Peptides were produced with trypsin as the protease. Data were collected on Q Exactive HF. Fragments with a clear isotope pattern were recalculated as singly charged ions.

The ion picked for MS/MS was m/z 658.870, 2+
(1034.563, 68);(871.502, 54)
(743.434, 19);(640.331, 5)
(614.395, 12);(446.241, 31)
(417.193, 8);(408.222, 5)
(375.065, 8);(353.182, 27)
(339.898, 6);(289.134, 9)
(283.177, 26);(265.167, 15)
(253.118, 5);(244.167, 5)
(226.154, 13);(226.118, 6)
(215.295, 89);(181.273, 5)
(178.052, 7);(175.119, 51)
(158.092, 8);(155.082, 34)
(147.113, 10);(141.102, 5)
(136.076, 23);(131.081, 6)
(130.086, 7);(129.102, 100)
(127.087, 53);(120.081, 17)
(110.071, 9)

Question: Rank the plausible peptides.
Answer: GPKYQEIVNIR, 0.99

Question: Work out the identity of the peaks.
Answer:
a2	127.087
immonium Y	136.076
b2	155.082
y1-NH3	158.092
y1	175.119
int PK	226.154
b3-H2O	265.167
b3	283.177
b4	446.241
y5	614.395
y6	743.434
y7	871.502
y8	1034.563

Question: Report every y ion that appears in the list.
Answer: y1, y5, y6, y7 and y8.

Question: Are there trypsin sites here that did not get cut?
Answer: Yes; the enzyme missed 1, after K3.

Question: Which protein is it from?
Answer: Vacuolar proton pump subunit B (LOC100844274, I1HQW0), residues 39 to 49; it is shared, with other genes numbering 2.